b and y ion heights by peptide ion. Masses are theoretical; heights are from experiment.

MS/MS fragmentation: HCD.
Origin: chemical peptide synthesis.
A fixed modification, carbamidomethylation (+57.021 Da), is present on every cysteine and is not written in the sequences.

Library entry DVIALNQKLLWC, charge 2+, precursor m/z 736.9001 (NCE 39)
pic 179.048 / 740 "y1"
pic 215.103 / 1000 "b2"
pic 328.187 / 760 "b3"
pic 365.128 / 250 "y2"
pic 399.224 / 510 "b4"
pic 478.212 / 20 "y3"
pic 512.308 / 90 "b5"
pic 591.296 / 10 "y4"
pic 626.351 / 40 "b6"
pic 679.387 / 20 "y11(2+)"
pic 719.391 / 80 "y5"
pic 754.409 / 50 "b7"
pic 847.449 / 20 "y6"
pic 882.504 / 20 "b8"
pic 961.492 / 30 "y7"
pic 995.588 / 140 "b9"
pic 1074.576 / 10 "y8"
pic 1108.672 / 40 "b10"
pic 1145.614 / 10 "y9"

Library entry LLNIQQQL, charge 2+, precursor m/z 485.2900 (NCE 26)
pic 132.102 / 510 "y1"
pic 227.175 / 460 "b2"
pic 341.218 / 110 "b3"
pic 629.362 / 190 "y5"
pic 743.405 / 1000 "y6"
pic 838.478 / 250 "b7"
pic 856.489 / 300 "y7"

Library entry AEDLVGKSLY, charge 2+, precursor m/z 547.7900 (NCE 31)
pic 182.081 / 460 "y1"
pic 201.087 / 560 "b2"
pic 295.165 / 40 "y2"
pic 316.114 / 1000 "b3"
pic 382.197 / 30 "y3"
pic 429.198 / 230 "b4"
pic 510.292 / 80 "y4"
pic 528.266 / 70 "b5"
pic 567.314 / 660 "y5"
pic 585.288 / 20 "b6"
pic 666.382 / 430 "y6"
pic 779.466 / 100 "y7"
pic 800.415 / 90 "b8"
pic 894.493 / 250 "y8"
pic 913.499 / 60 "b9"

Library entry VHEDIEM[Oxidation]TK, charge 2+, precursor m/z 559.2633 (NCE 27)
pic 147.113 / 30 "y1"
pic 237.135 / 630 "b2"
pic 248.160 / 30 "y2"
pic 366.177 / 120 "b3"
pic 395.196 / 40 "y3"
pic 481.204 / 40 "b4"
pic 509.729 / 1000 "y8(2+)"
pic 524.238 / 40 "y4"
pic 594.288 / 30 "b5"
pic 637.323 / 60 "y5"
pic 723.331 / 30 "b6"
pic 752.349 / 160 "y6"
pic 870.366 / 20 "b7"
pic 881.392 / 720 "y7"
pic 971.414 / 10 "b8"
pic 1018.451 / 20 "y8"

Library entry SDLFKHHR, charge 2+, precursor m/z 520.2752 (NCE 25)
pic 175.119 / 320 "y1"
pic 203.066 / 70 "b2"
pic 289.169 / 10 "y4(2+)"
pic 312.178 / 290 "y2"
pic 316.150 / 390 "b3"
pic 362.704 / 220 "y5(2+)"
pic 419.246 / 1000 "y6(2+)"
pic 449.237 / 670 "y3"
pic 463.219 / 150 "b4"
pic 476.759 / 90 "y7(2+)"
pic 577.332 / 390 "y4"
pic 591.314 / 40 "b5"
pic 724.400 / 250 "y5"
pic 728.373 / 40 "b6"
pic 865.432 / 180 "b7"

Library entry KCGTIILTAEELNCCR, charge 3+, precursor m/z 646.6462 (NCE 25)
pic 175.119 / 125 "y1"
pic 335.150 / 94 "y2"
pic 393.731 / 62 "b7(2+)"
pic 444.255 / 219 "b8(2+)"
pic 495.180 / 312 "y3"
pic 544.294 / 94 "b10(2+)"
pic 560.286 / 219 "b5"
pic 608.816 / 188 "b11(2+)"
pic 609.223 / 1000 "y4"
pic 673.370 / 625 "b6"
pic 722.307 / 656 "y5"
pic 786.454 / 625 "b7"
pic 851.350 / 531 "y6"
pic 887.502 / 219 "b8"
pic 980.392 / 656 "y7"
pic 1051.430 / 281 "y8"
pic 1087.582 / 125 "b10"
pic 1152.477 / 94 "y9"
pic 1216.624 / 219 "b11"

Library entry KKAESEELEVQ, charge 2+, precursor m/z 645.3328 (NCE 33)
pic 147.076 / 1000 "y1"
pic 246.145 / 390 "y2"
pic 257.197 / 40 "b2"
pic 328.234 / 20 "b3"
pic 375.187 / 10 "y3"
pic 401.701 / 30 "b7(2+)"
pic 457.277 / 50 "b4"
pic 458.243 / 80 "b8(2+)"
pic 522.764 / 210 "b9(2+)"
pic 544.309 / 20 "b5"
pic 572.298 / 70 "b10(2+)"
pic 673.352 / 40 "b6"
pic 802.394 / 100 "b7"
pic 915.478 / 110 "b8"
pic 1044.521 / 370 "b9"
pic 1143.589 / 190 "b10"

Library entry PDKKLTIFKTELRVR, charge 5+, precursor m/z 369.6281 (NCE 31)
pic 175.119 / 362 "y1"
pic 213.087 / 207 "b2"
pic 235.142 / 52 "b4(2+)"
pic 272.190 / 500 "y4(2+)"
pic 274.187 / 69 "y2"
pic 291.684 / 17 "b5(2+)"
pic 336.711 / 224 "y5(2+)"
pic 341.182 / 52 "b3"
pic 342.208 / 34 "b6(2+)"
pic 350.214 / 69 "y8(3+)"
pic 387.235 / 1000 "y6(2+)"
pic 387.908 / 34 "y9(3+)"
pic 398.750 / 69 "b7(2+)"
pic 421.591 / 34 "y10(3+)"
pic 430.288 / 52 "y3"
pic 451.283 / 604 "y7(2+)"
pic 469.277 / 34 "b4"
pic 472.284 / 52 "b8(2+)"
pic 501.984 / 34 "y12(3+)"
pic 524.817 / 707 "y8(2+)"
pic 543.373 / 52 "y4"
pic 581.359 / 121 "y9(2+)"
pic 582.361 / 52 "b5"
pic 631.883 / 121 "y10(2+)"
pic 672.415 / 17 "y5"
pic 683.409 / 34 "b6"
pic 688.425 / 52 "y11(2+)"
pic 773.463 / 17 "y6"

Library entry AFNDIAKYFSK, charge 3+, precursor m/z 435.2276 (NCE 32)
pic 147.113 / 290 "y1"
pic 219.113 / 190 "b2"
pic 234.145 / 390 "y2"
pic 333.156 / 20 "b3"
pic 336.689 / 20 "y5(2+)"
pic 372.208 / 90 "y6(2+)"
pic 381.213 / 320 "y3"
pic 428.750 / 190 "y7(2+)"
pic 448.183 / 50 "b4"
pic 462.235 / 60 "b8(2+)"
pic 486.263 / 200 "y8(2+)"
pic 535.769 / 20 "b9(2+)"
pic 543.285 / 600 "y9(2+)"
pic 544.277 / 660 "y4"
pic 561.267 / 30 "b5"
pic 579.285 / 20 "b10(2+)"
pic 616.819 / 290 "y10(2+)"
pic 672.372 / 350 "y5"
pic 743.409 / 1000 "y6"
pic 856.493 / 320 "y7"
pic 971.520 / 280 "y8"
pic 1085.563 / 60 "y9"

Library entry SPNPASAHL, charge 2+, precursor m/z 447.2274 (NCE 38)
pic 132.102 / 50 "y1"
pic 185.092 / 390 "b2"
pic 269.161 / 1000 "y2"
pic 298.164 / 170 "y6(2+)"
pic 299.135 / 40 "b3"
pic 340.198 / 210 "y3"
pic 396.188 / 10 "b4"
pic 427.230 / 260 "y4"
pic 467.225 / 10 "b5"
pic 498.267 / 240 "y5"
pic 595.320 / 600 "y6"
pic 709.363 / 80 "y7"

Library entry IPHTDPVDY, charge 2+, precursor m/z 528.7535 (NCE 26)
pic 182.081 / 730 "y1"
pic 282.642 / 10 "b5(2+)"
pic 297.108 / 1000 "y2"
pic 331.169 / 80 "b6(2+)"
pic 348.203 / 40 "b3"
pic 380.703 / 40 "b7(2+)"
pic 438.217 / 300 "b8(2+)"
pic 449.251 / 40 "b4"
pic 493.229 / 50 "y4"
pic 564.278 / 240 "b5"
pic 661.330 / 180 "b6"
pic 760.399 / 790 "b7"
pic 875.426 / 590 "b8"
pic 943.416 / 20 "y8"

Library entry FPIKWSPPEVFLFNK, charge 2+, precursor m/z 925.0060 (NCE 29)
pic 147.113 / 60 "y1"
pic 245.128 / 388 "b2"
pic 261.156 / 254 "y2"
pic 358.213 / 224 "b3"
pic 408.224 / 269 "y3"
pic 486.307 / 328 "b4"
pic 521.308 / 149 "y4"
pic 541.787 / 30 "b9(2+)"
pic 545.800 / 15 "y9(2+)"
pic 591.321 / 104 "b10(2+)"
pic 664.856 / 119 "b11(2+)"
pic 668.377 / 164 "y5"
pic 672.387 / 254 "b5"
pic 721.398 / 60 "b12(2+)"
pic 746.403 / 269 "y12(2+)"
pic 759.419 / 403 "b6"
pic 767.445 / 75 "y6"
pic 794.932 / 30 "b13(2+)"
pic 802.945 / 45 "y13(2+)"
pic 851.472 / 119 "y14(2+)"
pic 851.953 / 104 "b14(2+)"
pic 856.472 / 30 "b7"
pic 993.540 / 104 "y8"
pic 1082.567 / 60 "b9"
pic 1090.593 / 1000 "y9"
pic 1177.625 / 672 "y10"
pic 1181.635 / 149 "b10"
pic 1328.704 / 119 "b11"
pic 1363.704 / 507 "y11"
pic 1441.788 / 104 "b12"
pic 1491.799 / 134 "y12"
pic 1588.856 / 75 "b13"
pic 1604.884 / 90 "y13"

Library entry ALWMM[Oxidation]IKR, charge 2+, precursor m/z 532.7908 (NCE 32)
pic 175.119 / 300 "y1"
pic 185.128 / 260 "b2"
pic 282.170 / 30 "y4(2+)"
pic 303.214 / 100 "y2"
pic 347.691 / 110 "y5(2+)"
pic 371.208 / 180 "b3"
pic 416.298 / 140 "y3"
pic 440.730 / 1000 "y6(2+)"
pic 497.272 / 270 "y7(2+)"
pic 502.248 / 40 "b4"
pic 563.333 / 350 "y4"
pic 649.284 / 20 "b5"
pic 694.374 / 730 "y5"
pic 880.453 / 710 "y6"
pic 993.537 / 10 "y7"